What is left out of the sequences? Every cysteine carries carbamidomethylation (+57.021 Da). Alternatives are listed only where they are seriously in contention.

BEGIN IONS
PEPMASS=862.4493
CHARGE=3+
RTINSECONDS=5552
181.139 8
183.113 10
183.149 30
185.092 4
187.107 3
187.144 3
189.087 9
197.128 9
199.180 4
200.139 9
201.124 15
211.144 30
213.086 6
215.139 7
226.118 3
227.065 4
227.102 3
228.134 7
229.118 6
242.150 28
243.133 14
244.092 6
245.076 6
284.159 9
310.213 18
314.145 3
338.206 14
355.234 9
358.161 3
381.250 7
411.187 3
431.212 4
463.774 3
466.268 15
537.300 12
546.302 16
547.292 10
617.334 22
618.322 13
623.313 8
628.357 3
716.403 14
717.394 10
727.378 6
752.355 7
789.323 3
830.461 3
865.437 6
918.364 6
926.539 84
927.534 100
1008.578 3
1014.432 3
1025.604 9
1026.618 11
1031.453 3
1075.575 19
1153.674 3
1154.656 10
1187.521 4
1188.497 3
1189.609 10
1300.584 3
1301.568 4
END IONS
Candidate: TSIEDQDELSSLLQ(deam)VPLVAGTVNR (85%)
Molecular formula: C110H185N29O42
Monoisotopic mass: 2584.3232 Da
Error: +1.1 ppm
Share of listed intensity explained: 34%
Backbone bonds with an ion: 11 of 23
Protein: Eukaryotic translation initiation factor 6 (EIF6, P56537)
Protein's organism: Homo sapiens
Observed mass: 2584.326 Da
Residues the ladder does not order: T1-S2, I3-E4, D5-D7, S10-L13, P16-L17, G20-R24
Assignments: 189.09 -> b2 | 228.13 -> internal-VAG | 284.16 -> b3-H2O | 310.21 -> internal-VPL | 358.16 -> internal-IED | 381.25 -> internal-PLVA | 431.21 -> b4 | 463.77 -> y9++ | 546.30 -> y5 | 617.33 -> y6 | 716.40 -> y7 | 789.32 -> b7 | 918.36 -> b8 | 926.54 -> y9 | 1008.58 -> y10-NH3 | 1014.43 -> b9-NH3 | 1025.60 -> y10 | 1031.45 -> b9 | 1154.66 -> y11 | 1188.50 -> b11-NH3 | 1300.58 -> b12-H2O | 1301.57 -> b12-NH3

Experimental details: The sample originates from Homo sapiens. The sample was digested using trypsin. Note that fragmentation was by HCD.